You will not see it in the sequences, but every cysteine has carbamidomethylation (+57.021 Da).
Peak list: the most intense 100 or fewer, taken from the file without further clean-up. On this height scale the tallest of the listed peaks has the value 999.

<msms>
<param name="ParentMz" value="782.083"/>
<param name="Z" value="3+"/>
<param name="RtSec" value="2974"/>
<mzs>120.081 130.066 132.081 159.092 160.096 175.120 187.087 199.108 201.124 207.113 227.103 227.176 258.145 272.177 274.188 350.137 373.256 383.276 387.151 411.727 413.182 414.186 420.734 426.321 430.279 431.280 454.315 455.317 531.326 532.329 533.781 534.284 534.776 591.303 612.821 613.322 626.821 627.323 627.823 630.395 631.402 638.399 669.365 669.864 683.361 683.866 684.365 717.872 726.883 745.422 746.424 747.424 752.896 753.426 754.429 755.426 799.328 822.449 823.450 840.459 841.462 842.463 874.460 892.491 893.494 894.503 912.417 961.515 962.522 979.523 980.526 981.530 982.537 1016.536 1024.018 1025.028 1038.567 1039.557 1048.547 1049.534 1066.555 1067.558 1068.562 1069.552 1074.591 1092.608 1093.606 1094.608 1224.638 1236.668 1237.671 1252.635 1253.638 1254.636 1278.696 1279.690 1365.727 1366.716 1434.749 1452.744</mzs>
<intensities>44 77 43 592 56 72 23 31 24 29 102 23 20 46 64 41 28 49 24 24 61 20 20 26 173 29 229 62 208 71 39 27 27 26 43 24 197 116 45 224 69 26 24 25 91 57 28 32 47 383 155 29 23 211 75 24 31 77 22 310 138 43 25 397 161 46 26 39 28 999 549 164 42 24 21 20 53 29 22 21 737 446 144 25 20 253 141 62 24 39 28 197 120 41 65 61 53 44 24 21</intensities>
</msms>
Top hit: RLLAPSDSPEWLSFDVTGVVR 99%
Modifications: none
Molecular formula: C106H166N28O32
Explained intensity: 93%
Bonds covered: 16 of 20
From protein: Transforming growth factor beta-1 proprotein (TGFB1, P01137)
Position in protein: 185-205
Species: Homo sapiens
Neutral mass: 2343.227 Da
Residues the ladder does not order: R1-L3, P5-S6, P9-E10
Annotated peaks: 175.120 y1 | 274.188 y2 | 373.256 y3 | 430.279 y4 | 531.326 y5 | 630.395 y6 | 745.422 y7 | 892.491 y8 | 979.523 y9 | 1092.608 y10 | 1278.696 y11 | 752.896 y13(2+) | 383.276 b3 | 454.315 b4 | 638.399 b6 | 753.426 b7 | 840.459 b8 | 420.734 b8(2+) | 1066.555 b10 | 533.781 b10(2+) | 1252.635 b11 | 626.821 b11(2+) | 1365.727 b12 | 683.361 b12(2+) | 1452.744 b13 | 726.883 b13(2+) | 961.515 y9-18 | 1074.591 y10-18 | 822.449 b8-18 | 411.727 b8-18(2+) | 1048.547 b10-18 | 1049.534 b10-17 | 1434.749 b13-18 | 717.872 b13-18(2+) | 426.321 a4 | 1038.567 a10 | 1224.638 a11 | 199.108 int PE-28 | 201.124 int LS | 227.103 int PE | 227.176 int LL | 258.145 int VTG | 350.137 int SFD | 387.151 int PSDS | 413.182 int PEW | 120.081 imm. F | 159.092 imm. W | 160.096 imm. W+i | 414.186 int PEW+i | 431.280 y4+i | 455.317 b4+i | 532.329 y5+i | 534.284 b10(2+)+i | 627.323 b11(2+)+i | 627.823 b11(2+)+2i | 631.402 y6+i | 683.866 b12(2+)+i | 684.365 b12(2+)+2i | 746.424 y7+i | 747.424 y7+2i | 754.429 b7+i | 755.426 b7+2i | 823.450 b8-18+i | 841.462 b8+i | 842.463 b8+2i | 893.494 y8+i | 894.503 y8+2i | 962.522 y9-18+i | 980.526 y9+i | 981.530 y9+2i | 982.537 y9+3i | 1067.558 b10+i | 1068.562 b10+2i | 1093.606 y10+i | 1094.608 y10+2i | 1253.638 b11+i | 1254.636 b11+2i | 1279.690 y11+i

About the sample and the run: In terms of species, the sample is from Homo sapiens. Which fragmentation method? HCD.